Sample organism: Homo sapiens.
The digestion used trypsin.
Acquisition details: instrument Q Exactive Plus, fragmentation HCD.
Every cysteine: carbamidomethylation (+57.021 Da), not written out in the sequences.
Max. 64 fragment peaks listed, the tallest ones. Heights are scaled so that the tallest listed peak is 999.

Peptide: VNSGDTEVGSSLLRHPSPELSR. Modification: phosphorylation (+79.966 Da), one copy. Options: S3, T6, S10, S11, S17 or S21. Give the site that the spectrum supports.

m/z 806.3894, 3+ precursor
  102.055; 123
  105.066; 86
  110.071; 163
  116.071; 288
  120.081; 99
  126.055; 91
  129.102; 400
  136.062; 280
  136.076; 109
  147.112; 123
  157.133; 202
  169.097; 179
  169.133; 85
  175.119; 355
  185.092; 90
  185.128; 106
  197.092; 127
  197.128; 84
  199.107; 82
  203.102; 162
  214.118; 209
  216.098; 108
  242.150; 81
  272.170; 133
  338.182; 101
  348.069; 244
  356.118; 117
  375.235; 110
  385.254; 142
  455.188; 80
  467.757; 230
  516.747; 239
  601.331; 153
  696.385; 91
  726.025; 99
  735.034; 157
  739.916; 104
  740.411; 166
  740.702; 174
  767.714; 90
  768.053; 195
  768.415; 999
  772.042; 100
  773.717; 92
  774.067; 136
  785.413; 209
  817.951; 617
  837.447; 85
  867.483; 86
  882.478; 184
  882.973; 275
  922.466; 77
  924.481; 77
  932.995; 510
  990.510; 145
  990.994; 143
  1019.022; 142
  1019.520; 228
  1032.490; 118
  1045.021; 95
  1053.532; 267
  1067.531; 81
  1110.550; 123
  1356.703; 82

The site turns out to be S3: VNS(ph)GDTEVGSSLLRHPSPELSR. The site that agrees with y17(2+) at 932.995, y18(2+) at 990.510 and y19(2+) at 1019.022 is S3 and not T6. y14(2+) at 768.415, y15(2+) at 817.951 and y17(2+) at 932.995 can be explained by S3 but not by S10. Compatible with y14(2+) at 768.415, y15(2+) at 817.951 and y17(2+) at 932.995: S3. Not compatible: S11.

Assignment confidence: 99%
Fragment annotation:
102.055,Imm-E
110.071,Imm-H
175.119,y1
185.092,internal-PS
197.092,b2-NH3
214.118,b2
375.235,y3
455.188,b5-H3PO4
601.331,y5
696.385,y12(2+)
768.415,y14(2+)
785.413,y7
817.951,y15(2+)
882.478,y16(2+)
882.973,y16(2+) M+1
922.466,y8
924.481,y17-NH3(2+)
932.995,y17(2+)
990.510,y18(2+)
1019.022,y19(2+)
1019.520,y19(2+) M+1
1053.532,y20-H3PO4(2+)
1110.550,y21-H3PO4(2+)